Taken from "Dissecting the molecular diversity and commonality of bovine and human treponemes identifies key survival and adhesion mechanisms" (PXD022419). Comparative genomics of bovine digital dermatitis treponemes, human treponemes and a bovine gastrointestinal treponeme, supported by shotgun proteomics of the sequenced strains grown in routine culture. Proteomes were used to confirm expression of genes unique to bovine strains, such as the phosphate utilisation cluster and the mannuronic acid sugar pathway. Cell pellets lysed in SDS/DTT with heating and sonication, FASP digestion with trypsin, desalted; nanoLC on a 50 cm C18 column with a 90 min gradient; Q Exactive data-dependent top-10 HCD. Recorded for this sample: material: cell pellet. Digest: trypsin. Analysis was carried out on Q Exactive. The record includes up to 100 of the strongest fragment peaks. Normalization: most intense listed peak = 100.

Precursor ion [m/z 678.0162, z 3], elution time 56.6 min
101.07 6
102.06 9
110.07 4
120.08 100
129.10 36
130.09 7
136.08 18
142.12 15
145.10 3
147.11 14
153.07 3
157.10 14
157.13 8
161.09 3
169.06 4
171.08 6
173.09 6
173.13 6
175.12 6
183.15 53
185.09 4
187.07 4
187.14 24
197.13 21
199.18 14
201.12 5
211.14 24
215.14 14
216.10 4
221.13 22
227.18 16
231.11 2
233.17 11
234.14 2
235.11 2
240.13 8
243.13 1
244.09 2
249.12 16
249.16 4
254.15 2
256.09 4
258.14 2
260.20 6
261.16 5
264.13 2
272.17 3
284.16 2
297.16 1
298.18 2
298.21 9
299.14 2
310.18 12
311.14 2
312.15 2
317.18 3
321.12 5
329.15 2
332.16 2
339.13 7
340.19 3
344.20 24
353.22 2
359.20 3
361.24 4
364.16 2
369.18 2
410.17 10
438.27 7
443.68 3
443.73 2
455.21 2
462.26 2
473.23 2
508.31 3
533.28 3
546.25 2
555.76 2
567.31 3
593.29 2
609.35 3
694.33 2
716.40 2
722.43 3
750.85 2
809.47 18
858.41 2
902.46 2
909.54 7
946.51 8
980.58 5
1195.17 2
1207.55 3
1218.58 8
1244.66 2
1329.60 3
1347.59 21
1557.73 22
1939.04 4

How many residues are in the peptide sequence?
The peptide is 17 residues long.

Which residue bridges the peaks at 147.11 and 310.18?
Spacing 163.07 -> tyrosine (Y), residue mass 163.06.

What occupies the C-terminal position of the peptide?
Lysine, i.e. K.

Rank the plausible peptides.
ITFLPIEDSNTSFEKYK
ID confidence: 99%

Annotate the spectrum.
y1	147.11
y2	310.18
y3	438.27
y4	567.31
y4^2	284.16
y7	902.46
y10	1218.58
y11	1347.59
y13	1557.73
b2	215.14
y1-H2O	129.10
y1-NH3	130.09
y11-H2O	1329.60
b2-H2O	197.13
b3-H2O	344.20
a2	187.14
int(PIE)	340.19
int(PIED)	455.21
imm(E)	102.06
imm(F)	120.08
imm(Y)	136.08

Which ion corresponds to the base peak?
That's imm(F) at m/z 120.08, in other words the immonium ion of phenylalanine.

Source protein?
Solute-binding protein family 5 domain-containing protein (HMPREF9195_01266, A0AA87NS15, Treponema medium), residues 246 to 262.

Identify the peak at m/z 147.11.
At m/z 147.11: y1, corresponding to the last residue (K), charge 1+.

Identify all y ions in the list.
y1, y2, y3, y4, y7, y10, y11 and y13.